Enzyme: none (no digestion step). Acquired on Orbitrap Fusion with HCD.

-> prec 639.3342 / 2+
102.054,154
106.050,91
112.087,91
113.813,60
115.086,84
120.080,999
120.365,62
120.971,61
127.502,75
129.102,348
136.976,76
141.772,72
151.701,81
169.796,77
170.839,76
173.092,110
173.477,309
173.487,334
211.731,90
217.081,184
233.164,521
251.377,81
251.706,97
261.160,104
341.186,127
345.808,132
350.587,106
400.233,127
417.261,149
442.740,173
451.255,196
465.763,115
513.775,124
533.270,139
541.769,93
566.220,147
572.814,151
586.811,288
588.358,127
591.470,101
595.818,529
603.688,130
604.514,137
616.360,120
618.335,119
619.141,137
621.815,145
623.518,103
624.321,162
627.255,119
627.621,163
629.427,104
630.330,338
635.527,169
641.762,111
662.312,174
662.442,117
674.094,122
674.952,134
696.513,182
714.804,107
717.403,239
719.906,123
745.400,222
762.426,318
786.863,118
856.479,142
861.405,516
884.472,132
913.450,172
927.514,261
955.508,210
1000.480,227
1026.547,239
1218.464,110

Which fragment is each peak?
[(106.05, "y1"), (533.27, "y5"), (662.31, "y6"), (861.41, "y8"), (261.16, "b2"), (417.26, "b3"), (616.36, "b5"), (745.40, "b6"), (451.26, "b7++"), (586.81, "b10++"), (217.08, "y2-H2O"), (1000.48, "y9-NH3"), (400.23, "b3-NH3"), (884.47, "b7-NH3"), (442.74, "b7-NH3++"), (955.51, "b8-NH3"), (1026.55, "b9-NH3"), (513.78, "b9-NH3++"), (233.16, "a2"), (588.36, "a5"), (717.40, "a6"), (630.33, "prec-H2O++"), (102.05, "imm. E"), (112.09, "imm. R-NH3"), (120.08, "imm. F")]

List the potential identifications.
FLRAQERAAES
ID confidence: near certain, 99%

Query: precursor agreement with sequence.
The theoretical m/z is 639.3335, which gives an error of +1.1 ppm.

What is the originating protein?
Large ribosomal subunit protein uL18 (RPL5, P46777), residues 287 to 297.

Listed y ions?
y1, y5, y6 and y8.

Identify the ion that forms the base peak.
mz=120.080; ion=imm. F; description=the immonium ion of phenylalanine